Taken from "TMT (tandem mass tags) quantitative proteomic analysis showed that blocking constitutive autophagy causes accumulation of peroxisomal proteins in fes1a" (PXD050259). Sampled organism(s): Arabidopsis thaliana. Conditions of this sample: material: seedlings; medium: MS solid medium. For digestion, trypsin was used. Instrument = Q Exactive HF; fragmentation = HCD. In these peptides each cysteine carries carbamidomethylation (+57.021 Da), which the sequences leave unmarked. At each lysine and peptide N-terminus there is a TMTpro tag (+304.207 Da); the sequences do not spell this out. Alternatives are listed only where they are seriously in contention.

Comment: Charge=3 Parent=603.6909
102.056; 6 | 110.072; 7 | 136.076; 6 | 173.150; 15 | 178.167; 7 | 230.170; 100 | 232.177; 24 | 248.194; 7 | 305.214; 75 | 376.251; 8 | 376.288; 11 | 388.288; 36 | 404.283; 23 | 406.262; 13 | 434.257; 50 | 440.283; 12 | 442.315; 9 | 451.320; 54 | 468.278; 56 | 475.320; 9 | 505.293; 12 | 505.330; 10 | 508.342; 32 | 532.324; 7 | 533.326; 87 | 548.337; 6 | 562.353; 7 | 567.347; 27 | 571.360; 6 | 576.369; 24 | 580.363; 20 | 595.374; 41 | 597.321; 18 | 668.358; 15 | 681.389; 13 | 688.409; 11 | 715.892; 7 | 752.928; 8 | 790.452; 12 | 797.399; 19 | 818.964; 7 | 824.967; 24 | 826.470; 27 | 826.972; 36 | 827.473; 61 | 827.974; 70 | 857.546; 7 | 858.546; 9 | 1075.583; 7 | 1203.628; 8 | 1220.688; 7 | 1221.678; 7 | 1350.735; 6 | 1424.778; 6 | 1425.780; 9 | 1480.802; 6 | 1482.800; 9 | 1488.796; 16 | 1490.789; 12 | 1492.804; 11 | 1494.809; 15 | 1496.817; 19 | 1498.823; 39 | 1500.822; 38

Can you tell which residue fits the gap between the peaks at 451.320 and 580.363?
For a gap of 129.043, the match is glutamate (E), with residue mass 129.043.

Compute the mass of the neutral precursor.
The m/z less the proton mass (1.00728), all multiplied by 3, is 1808.051 Da.

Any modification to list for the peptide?
Nope.

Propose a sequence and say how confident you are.
EYAEKEK - secure

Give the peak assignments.
102.056	immonium E
136.076	immonium Y
305.214	whole tag
406.262	a1
434.257	b1
451.320	y1
562.353	y2-H2O
571.360	y4²⁺
580.363	y2
597.321	b2
668.358	b3
688.409	y6²⁺
797.399	b4

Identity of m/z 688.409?
The ion at m/z 688.409 is y6²⁺, corresponding to the last 6 residues (YAEKEK), charge 2+.

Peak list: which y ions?
y1, y2, y4 and y6.